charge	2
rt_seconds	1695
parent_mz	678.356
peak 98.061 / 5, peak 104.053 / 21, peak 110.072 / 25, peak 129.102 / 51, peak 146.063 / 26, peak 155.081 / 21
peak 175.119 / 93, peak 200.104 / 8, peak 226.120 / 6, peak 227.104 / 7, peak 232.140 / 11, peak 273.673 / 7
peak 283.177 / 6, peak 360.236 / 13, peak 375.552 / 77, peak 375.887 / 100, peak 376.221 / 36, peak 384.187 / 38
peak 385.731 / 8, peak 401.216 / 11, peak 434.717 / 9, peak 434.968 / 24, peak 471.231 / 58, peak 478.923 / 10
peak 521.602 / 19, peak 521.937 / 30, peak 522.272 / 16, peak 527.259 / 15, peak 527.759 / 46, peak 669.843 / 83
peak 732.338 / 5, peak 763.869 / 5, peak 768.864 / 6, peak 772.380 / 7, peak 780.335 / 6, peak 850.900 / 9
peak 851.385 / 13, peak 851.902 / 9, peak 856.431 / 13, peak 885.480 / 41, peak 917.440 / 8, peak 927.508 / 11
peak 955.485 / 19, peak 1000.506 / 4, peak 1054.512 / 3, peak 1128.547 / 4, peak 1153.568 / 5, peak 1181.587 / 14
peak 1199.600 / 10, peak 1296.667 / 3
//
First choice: RAQDASLNVPER
Certainty: near certain, 99%
PTMs: none | Explained intensity: 36% | Residues the ladder does not order: A2-Q3, A5-N8, P10-E11
Fragment matches:
* 175.119 = y1
* 384.187 = y3-NH3
* 401.216 = y3
* 471.231 = b4
* 669.843 = prec-NH3++
* 856.431 = b8
* 885.480 = y8
* 955.485 = b9
* 1000.506 = y9
* 1181.587 = b11
* 1199.600 = y11

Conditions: Taxon: Mus musculus. Experimental condition: material: nuclear extract; extract: GFP-trap immunoprecipitate. The protease used was trypsin. Setup: Q Exactive HF-X, HCD.